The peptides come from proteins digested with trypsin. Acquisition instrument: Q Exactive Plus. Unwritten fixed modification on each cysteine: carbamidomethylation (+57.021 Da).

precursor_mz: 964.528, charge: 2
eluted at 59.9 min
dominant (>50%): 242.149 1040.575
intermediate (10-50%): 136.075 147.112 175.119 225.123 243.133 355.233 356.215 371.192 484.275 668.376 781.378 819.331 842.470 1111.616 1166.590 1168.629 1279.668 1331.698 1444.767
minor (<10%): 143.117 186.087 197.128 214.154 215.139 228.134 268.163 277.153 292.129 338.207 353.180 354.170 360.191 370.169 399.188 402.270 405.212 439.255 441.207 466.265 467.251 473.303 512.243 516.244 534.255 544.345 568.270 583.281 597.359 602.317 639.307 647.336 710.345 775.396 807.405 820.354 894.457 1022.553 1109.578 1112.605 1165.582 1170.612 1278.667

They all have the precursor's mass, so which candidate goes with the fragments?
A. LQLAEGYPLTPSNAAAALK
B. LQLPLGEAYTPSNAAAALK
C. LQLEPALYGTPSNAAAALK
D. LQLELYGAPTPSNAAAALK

Answer: D (LQLELYGAPTPSNAAAALK).

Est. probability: 0.99
Identified fragments: y11 1040.575, b2 242.149, y13 1168.629, y14 1331.698, y9 842.470, immonium Y 136.075, internal LE 243.133, b4 484.275, b3 355.233, b2-NH3 225.123, internal QLE 371.192, internal LEL 356.215, y12 1111.616, y15 1444.767, y1 147.112, y4 402.270, b4-H2O 466.265, y11-H2O 1022.553, y5 473.303, b4-NH3 467.251, internal LE-CO 215.139, internal PTPSNA 568.270, a2 214.154, internal LYGA 405.212, internal YGA 292.129, y6 544.345, internal PSNAA 441.207, internal PSNA 370.169, internal LY 277.153, internal NA 186.087, b5 597.359, internal PSNAAA 512.243, internal QLE-H2O 353.180, b3-NH3 338.207